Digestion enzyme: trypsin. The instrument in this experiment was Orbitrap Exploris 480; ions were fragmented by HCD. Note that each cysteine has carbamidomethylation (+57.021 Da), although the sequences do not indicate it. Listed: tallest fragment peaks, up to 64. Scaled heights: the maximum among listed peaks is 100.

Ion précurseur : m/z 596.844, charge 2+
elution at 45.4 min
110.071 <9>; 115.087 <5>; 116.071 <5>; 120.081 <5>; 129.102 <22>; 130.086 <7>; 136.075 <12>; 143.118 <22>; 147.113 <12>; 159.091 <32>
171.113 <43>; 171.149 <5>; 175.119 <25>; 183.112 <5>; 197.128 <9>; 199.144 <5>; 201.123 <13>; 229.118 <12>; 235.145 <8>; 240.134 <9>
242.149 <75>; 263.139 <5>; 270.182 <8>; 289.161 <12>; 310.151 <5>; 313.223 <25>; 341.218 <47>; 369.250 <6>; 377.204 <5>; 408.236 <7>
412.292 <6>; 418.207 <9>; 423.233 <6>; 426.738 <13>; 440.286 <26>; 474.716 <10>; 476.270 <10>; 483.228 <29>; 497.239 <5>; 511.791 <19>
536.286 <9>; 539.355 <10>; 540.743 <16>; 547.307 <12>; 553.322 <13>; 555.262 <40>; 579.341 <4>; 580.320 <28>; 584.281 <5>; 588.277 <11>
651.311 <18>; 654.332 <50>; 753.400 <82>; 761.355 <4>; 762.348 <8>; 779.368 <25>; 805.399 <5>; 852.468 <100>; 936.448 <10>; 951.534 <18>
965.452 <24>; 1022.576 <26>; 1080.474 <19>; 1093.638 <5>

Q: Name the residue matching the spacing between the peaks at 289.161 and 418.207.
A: Gap 129.046: glutamate (E), residue mass 129.043.

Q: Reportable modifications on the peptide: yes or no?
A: None to report.

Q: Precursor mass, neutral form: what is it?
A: 1191.673 Da, from (m/z − 1.00728) × 2.

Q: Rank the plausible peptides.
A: VAAVVVVHENR [0.99]

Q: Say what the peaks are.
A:
m/z 175.119: y1
m/z 289.161: y2
m/z 418.207: y3
m/z 555.262: y4
m/z 654.332: y5
m/z 753.400: y6
m/z 377.204: y6(2+)
m/z 852.468: y7
m/z 426.738: y7(2+)
m/z 951.534: y8
m/z 476.270: y8(2+)
m/z 1022.576: y9
m/z 511.791: y9(2+)
m/z 547.307: y10(2+)
m/z 171.113: b2
m/z 242.149: b3
m/z 341.218: b4
m/z 440.286: b5
m/z 539.355: b6
m/z 143.118: a2
m/z 313.223: a4
m/z 412.292: a5
m/z 171.149: VV-28 internal
m/z 199.144: VV internal
m/z 270.182: AVV internal
m/z 369.250: AVVV internal
m/z 110.071: imm H

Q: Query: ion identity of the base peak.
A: The annotation at m/z 852.468 is y7, which stands for the last 7 residues (VVVHENR), charge 1+.

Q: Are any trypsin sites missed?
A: No missed sites.

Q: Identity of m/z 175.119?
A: The m/z 175.119 peak is y1, meaning the last residue (R), charge 1+.